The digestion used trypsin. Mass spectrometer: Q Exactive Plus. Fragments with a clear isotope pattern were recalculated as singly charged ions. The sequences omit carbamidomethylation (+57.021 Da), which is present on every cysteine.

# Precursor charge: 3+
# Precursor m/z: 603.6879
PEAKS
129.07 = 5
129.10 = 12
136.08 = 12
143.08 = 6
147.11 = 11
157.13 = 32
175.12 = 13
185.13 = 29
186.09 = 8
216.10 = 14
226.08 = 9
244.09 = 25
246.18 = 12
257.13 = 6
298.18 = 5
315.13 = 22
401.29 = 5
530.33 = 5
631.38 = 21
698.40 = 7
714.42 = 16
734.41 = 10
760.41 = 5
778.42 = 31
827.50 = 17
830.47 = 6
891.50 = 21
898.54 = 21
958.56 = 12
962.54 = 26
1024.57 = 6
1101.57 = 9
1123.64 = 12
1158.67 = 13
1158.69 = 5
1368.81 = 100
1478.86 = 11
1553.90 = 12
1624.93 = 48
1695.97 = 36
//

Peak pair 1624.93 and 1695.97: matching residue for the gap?
The two peaks differ by 71.04; this matches alanine (A), residue mass 71.04.

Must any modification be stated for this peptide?
Nope.

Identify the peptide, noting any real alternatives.
#1 IAAGQPLSIKQEEVVVK, firm

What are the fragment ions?
147.11 -> y1 | 246.18 -> y2 | 830.47 -> y7 | 958.56 -> y8 | 1158.67 -> y10 | 1368.81 -> y12 | 1553.90 -> y14 | 1624.93 -> y15 | 1695.97 -> y16 | 185.13 -> b2 | 129.10 -> y1-H2O | 1478.86 -> y13-H2O | 157.13 -> a2 | 129.07 -> internal AG | 143.08 -> internal AA | 186.09 -> internal GQ | 257.13 -> internal AGQ | 298.18 -> internal PLS

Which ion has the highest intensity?
mz=1368.81; ion=y12; description=the last 12 residues (PLSIKQEEVVVK), charge 1+

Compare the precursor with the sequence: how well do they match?
The error is +0.6 ppm, given a calculated m/z of 603.6875.

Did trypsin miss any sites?
Cleavage did not occur after K10; the total is 1.

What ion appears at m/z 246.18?
m/z 246.18 is due to y2, that is, the last 2 residues (VK), charge 1+.